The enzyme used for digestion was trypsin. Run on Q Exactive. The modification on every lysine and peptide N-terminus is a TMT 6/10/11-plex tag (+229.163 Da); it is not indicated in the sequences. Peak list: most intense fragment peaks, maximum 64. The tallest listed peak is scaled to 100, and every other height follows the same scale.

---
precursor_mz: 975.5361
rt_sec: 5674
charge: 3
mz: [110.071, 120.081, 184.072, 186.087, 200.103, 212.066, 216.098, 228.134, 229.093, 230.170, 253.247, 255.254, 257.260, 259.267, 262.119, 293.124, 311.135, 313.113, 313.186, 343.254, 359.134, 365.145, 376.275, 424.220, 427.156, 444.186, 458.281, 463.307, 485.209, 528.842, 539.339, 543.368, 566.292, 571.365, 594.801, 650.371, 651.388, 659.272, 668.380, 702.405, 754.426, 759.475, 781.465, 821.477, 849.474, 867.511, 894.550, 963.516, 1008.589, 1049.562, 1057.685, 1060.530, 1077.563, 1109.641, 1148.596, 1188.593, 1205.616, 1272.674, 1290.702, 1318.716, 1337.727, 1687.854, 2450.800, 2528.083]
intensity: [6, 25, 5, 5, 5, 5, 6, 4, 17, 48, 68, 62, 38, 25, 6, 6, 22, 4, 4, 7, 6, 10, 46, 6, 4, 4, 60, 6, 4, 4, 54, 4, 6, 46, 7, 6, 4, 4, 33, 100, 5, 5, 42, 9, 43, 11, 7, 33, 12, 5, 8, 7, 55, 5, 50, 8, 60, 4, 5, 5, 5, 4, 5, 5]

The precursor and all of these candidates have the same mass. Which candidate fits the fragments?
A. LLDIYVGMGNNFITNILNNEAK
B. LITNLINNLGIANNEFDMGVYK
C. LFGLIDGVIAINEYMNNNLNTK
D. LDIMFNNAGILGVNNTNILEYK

It's D: LDIMFNNAGILGVNNTNILEYK. Compare the matched b and y ions: 3 for A, 3 for B, 2 for C and 17 for D.

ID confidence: almost certain
Annotated peaks: 120.08 -> imm. F, 186.09 -> NA internal, 216.10 -> NT internal, 228.13 -> NI internal, 229.09 -> NN internal, 230.17 -> whole tag, 262.12 -> FN internal, 343.25 -> b(1), 376.28 -> y(1), 444.19 -> NNTN internal, 458.28 -> b(2), 539.34 -> y(2), 543.37 -> a(3), 571.37 -> b(3), 650.37 -> y(3)-H2O, 668.38 -> y(3), 702.41 -> b(4), 781.47 -> y(4), 821.48 -> a(5), 849.47 -> b(5), 894.55 -> y(5), 963.52 -> b(6), 1008.59 -> y(6), 1049.56 -> a(7), 1060.53 -> b(7)-NH3, 1077.56 -> b(7), 1109.64 -> y(7), 1148.60 -> b(8), 1188.59 -> b(9)-NH3, 1205.62 -> b(9), 1337.73 -> y(9)